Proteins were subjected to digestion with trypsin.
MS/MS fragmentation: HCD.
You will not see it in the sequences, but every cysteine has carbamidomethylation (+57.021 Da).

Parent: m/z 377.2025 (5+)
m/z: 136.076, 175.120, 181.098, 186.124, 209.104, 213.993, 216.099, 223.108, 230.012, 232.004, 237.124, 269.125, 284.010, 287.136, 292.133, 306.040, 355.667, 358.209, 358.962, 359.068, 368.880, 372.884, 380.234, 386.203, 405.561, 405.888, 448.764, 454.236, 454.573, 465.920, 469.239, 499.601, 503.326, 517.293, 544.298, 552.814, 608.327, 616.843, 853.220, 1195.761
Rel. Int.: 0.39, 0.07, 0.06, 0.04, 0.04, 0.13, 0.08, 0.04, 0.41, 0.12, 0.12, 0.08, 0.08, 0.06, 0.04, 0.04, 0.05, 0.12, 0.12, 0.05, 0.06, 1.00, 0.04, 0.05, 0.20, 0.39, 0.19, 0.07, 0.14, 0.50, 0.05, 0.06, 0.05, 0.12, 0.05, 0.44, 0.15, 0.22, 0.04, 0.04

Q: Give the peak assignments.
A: y11^3+ 465.920, y9^2+ 552.814, immonium Y 136.076, y10^2+ 616.843, y7^2+ 448.764, y10-NH3^2+ 608.327, a4 358.209, y8^2+ 517.293, internal TN 216.099, b3-H2O 269.125, y1 175.120, b3 287.136, y12^3+ 499.601, y9^3+ 368.880, b4 386.203, b5-H2O 469.239, y9-NH3^2+ 544.298, internal AH 209.104, internal YQ 292.133, y6^2+ 380.234

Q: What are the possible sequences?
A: {"ATNVTYQAHHVSRNKR": "secure, 99%"}

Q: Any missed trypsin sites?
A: The count is 2, after R13 and K15.

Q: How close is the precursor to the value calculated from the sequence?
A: Error +2.3 ppm vs. calculated m/z 377.2016.

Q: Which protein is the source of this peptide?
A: Bifunctional 3'-phosphoadenosine 5'-phosphosulfate synthase 1 (PAPSS1, O43252), residues 25 to 40.

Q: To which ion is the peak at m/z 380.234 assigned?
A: For m/z 380.234, the assignment is y6^2+: the last 6 residues (VSRNKR), charge 2+.